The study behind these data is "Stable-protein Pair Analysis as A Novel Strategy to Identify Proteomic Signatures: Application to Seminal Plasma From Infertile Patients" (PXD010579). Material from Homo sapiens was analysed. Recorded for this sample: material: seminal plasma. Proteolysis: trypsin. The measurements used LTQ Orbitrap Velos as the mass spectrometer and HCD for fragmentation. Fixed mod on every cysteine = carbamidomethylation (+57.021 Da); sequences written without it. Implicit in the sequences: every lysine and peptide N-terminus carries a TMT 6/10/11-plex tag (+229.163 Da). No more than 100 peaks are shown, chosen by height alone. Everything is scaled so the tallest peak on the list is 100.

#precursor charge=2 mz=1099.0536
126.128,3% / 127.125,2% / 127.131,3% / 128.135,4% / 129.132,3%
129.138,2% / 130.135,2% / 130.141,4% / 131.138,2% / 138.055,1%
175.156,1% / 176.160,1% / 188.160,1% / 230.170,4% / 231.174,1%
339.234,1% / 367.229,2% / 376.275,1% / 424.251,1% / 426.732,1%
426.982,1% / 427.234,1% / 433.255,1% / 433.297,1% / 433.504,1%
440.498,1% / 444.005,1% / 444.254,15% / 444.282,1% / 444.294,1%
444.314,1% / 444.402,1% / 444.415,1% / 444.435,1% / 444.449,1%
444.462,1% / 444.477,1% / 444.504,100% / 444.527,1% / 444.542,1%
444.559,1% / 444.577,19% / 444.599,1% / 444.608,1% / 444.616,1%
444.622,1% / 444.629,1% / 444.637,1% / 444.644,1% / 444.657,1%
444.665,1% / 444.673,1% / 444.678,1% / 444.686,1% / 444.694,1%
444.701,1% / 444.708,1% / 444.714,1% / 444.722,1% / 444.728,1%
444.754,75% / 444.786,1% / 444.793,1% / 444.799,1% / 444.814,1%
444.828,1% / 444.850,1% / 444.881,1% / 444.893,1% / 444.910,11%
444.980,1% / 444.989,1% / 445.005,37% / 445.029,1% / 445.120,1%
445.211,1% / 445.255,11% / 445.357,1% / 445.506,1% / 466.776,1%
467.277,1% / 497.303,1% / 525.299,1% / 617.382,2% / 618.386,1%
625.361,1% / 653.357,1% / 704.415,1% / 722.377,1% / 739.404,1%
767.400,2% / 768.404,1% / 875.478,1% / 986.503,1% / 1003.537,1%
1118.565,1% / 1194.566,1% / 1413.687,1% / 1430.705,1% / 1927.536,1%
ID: HGTQNPSQDQGNSPSGK (60%)
Measured neutral mass: 2196.093 Da
Interpreted peaks: reporter 126.128, reporter 127.125, reporter 127.131, reporter 128.135, reporter 129.132, reporter 129.138, reporter 130.135, reporter 130.141, reporter 131.138, tag ion 230.170, tag ion+i 231.174, a1 339.234, b1 367.229, y1 376.275, b2 424.251, y2 433.297, a3 497.303, b3 525.299, y4 617.382, y4+i 618.386, a4 625.361, b4 653.357, y5 704.415, a5 739.404, b5 767.400, b5+i 768.404, y7 875.478, y8-NH3 986.503, y8 1003.537, y9 1118.565, b9 1194.566, y12-NH3 1413.687, y12 1430.705